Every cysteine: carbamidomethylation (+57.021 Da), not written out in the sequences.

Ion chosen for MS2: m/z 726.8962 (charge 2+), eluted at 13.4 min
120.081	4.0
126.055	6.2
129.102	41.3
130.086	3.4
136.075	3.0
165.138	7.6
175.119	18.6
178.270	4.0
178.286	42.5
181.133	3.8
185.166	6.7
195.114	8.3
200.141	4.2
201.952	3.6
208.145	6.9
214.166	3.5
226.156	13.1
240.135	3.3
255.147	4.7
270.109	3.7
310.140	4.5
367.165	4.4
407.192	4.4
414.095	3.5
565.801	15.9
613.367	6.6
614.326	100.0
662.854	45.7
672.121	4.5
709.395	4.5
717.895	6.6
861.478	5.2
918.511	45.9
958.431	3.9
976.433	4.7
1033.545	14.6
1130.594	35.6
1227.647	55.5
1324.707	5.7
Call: KPPPDGPYVEVVR [firm, 99%]
Mods: none
Error: +0.4 ppm
Bonds covered: 7 of 12
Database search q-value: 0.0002
Taxon: Mus musculus
Observed mass: 1451.778 Da
Residues whose order the peaks leave open: P7-V12
Marked peaks: 614.326 is y_11++ | 1227.647 is y_11 | 918.511 is y_8 | 662.854 is y_12++ | 1130.594 is y_10 | 175.119 is y_1 | 565.801 is y_10++ | 1033.545 is y_9 | 226.156 is b_2 | 195.114 is int. PP | 208.145 is b_2-H2O | 717.895 is parent-H2O++ | 1324.707 is y_12 | 861.478 is y_7 | 310.140 is int. PPD | 367.165 is int. PPDG | 270.109 is int. PDG | 136.075 is Y immonium

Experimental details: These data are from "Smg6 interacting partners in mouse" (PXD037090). This sample is of Mus musculus origin. Experimental condition: material: chromatoid body from testis; genotype: control (Smg6 floxed, Ngn3-Cre negative); extract: DDX4 immunoprecipitation (chromatoid body isolation). Protease: trypsin. Instrument and fragmentation method: LTQ Orbitrap Elite, HCD.